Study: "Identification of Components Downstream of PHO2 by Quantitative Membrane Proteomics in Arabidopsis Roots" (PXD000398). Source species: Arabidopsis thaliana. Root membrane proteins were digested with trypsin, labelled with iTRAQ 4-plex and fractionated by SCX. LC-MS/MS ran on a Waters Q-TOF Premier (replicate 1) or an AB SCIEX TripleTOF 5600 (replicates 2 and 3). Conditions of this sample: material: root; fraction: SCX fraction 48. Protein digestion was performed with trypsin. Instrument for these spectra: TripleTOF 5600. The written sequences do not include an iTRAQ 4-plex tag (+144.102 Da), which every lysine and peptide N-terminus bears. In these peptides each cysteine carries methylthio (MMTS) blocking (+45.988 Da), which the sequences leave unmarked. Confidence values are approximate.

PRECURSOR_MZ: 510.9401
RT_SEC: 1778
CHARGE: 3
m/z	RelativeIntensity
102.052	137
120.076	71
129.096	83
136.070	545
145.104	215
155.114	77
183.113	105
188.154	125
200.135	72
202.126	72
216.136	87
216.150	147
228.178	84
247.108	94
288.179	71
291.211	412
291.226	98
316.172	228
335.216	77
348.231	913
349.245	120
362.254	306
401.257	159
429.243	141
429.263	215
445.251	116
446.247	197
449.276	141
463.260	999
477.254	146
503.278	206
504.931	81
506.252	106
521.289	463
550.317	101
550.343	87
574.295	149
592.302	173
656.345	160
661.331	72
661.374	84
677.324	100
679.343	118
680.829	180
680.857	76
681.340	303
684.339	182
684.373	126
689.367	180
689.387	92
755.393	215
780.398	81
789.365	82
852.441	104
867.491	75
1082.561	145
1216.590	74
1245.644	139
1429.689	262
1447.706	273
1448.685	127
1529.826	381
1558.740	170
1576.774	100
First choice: GNIPYYETSAK (firm, 99%)
Calculated monoisotopic mass: 1529.7969 Da; Mass error: +1.0 ppm; Intensity explained: 19%; Residues the ladder does not order: G1-N2, P4-Y5, E7-T8
Annotation: 291.211 -> y1, 362.254 -> y2, 449.276 -> y3, 316.172 -> b2, 429.263 -> b3, 689.367 -> b5, 852.441 -> b6, 216.136 -> y3-H2O 2+, 661.374 -> y5-H2O, 656.345 -> y10-H2O 2+, 288.179 -> a2, 401.257 -> a3, 504.931 -> precursor-H2O 3+